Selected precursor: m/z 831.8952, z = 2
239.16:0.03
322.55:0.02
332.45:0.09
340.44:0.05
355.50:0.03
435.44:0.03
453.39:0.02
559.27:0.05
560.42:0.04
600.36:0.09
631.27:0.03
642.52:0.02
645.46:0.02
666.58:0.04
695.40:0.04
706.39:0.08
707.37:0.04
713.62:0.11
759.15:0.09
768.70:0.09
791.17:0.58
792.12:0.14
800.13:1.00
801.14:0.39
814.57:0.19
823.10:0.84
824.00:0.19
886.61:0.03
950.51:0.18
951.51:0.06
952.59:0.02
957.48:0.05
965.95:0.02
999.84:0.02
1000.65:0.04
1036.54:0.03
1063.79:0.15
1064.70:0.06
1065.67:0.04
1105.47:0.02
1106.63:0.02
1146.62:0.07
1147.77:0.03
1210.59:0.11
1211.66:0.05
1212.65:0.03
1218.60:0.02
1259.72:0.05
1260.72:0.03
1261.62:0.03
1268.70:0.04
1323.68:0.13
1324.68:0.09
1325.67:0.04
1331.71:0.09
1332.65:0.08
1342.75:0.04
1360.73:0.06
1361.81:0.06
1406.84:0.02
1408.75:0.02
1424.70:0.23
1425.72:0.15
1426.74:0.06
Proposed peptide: THTLM[Oxidation]LDEM[Oxidation]GGIGQK, probability 0.99
Explained intensity: 41%; Bond coverage: 10 of 14; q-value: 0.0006; Protein match: NAD(P)H-quinone oxidoreductase chain 4-1 (ndhD1, P32421); Position in protein: 355-369; Species: Synechocystis sp.; Order taken from the database: T1-H2, D7-E8, G13-Q14
Peak identities: y3 at 332.45 | y6 at 559.27 | y7 at 706.39 | y9 at 950.51 | y11 at 1210.59 | y12 at 1323.68 | y13 at 1424.70 | b2 at 239.16 | b4 at 453.39 | b5 at 600.36 | b8 at 957.48 | b11 at 1218.60 | b12 at 1331.71 | b14++ at 759.15 | y13-H2O at 1406.84 | b4-H2O at 435.44 | b6-H2O at 695.40 | a13 at 1360.73 | p-H2O++ at 823.10 | y7 M+1 at 707.37 | y9 M+1 at 951.51 | y11 M+1 at 1211.66 | y12 M+1 at 1324.68 | b12 M+1 at 1332.65 | y13 M+1 at 1425.72

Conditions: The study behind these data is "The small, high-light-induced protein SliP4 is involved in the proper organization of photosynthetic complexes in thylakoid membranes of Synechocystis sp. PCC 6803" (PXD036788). This one is from Synechocystis sp. PCC 6803. The enzyme used for digestion was trypsin. Mass spectrometer used: LTQ Orbitrap Velos. MS2 resolution: low (0.5 m/z tolerance).